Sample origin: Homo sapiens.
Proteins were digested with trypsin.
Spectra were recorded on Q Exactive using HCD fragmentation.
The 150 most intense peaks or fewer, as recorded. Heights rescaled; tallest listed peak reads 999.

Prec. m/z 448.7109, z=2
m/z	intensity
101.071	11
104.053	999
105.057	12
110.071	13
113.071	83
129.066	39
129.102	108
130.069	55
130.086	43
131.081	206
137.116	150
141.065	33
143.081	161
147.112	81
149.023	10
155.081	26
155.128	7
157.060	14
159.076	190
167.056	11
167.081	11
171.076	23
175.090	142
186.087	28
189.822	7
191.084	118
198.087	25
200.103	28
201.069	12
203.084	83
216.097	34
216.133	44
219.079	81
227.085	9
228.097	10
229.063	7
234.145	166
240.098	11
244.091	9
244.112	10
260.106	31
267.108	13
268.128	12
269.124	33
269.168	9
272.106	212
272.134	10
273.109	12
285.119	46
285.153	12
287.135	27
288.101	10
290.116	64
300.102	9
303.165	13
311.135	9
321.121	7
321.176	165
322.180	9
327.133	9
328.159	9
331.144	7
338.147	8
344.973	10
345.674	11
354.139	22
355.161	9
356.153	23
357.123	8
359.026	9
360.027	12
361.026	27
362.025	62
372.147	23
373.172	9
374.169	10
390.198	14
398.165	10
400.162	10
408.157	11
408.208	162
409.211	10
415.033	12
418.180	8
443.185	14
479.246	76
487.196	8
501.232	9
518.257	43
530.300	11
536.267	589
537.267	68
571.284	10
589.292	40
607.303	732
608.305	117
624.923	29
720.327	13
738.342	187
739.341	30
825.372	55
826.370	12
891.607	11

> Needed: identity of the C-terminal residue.
It is lysine (K).

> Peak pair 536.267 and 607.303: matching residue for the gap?
The residue matching the gap of 71.036 is alanine (A), residue mass 71.037.

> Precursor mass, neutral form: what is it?
Neutral mass = 2 × (m/z − 1.00728) = 895.407 Da.

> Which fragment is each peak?
101.071 is AG-28 internal, 104.053 is Imm-M, 105.057 is Imm-M 13C, 129.066 is AG internal, 129.102 is y1-18, 130.086 is y1-17, 131.081 is a2, 141.065 is b2-18, 147.112 is y1, 159.076 is b2, 175.090 is MA-28 internal, 191.084 is SM-28 internal, 198.087 is GAS-18 internal, 200.103 is AGA internal, 201.069 is SM-18 internal, 203.084 is MA internal, 216.097 is GAS internal, 216.133 is y2-18, 219.079 is SM internal, 234.145 is y2, 260.106 is MAG internal, 272.106 is b3-18, 273.109 is b3-18 13C, 287.135 is AGAS internal, 290.116 is b3, 303.165 is y3-18, 321.176 is y3, 322.180 is y3 13C, 331.144 is MAGA internal, 390.198 is y4-18, 400.162 is b5-18, 408.208 is y4, 409.211 is y4 13C, 479.246 is y5, 518.257 is y6-18, 536.267 is y6, 537.267 is y6 13C, 589.292 is y7-18, 607.303 is y7, 608.305 is y7 13C, 720.327 is y8-18, 738.342 is y8, 739.341 is y8 13C, 825.372 is y9, 826.370 is y9 13C

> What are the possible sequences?
  ASMAGASSSK (0.99)

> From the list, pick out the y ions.
y1, y2, y3, y4, y5, y6, y7, y8 and y9.

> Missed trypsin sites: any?
There are none.

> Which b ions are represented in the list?
b2 and b3.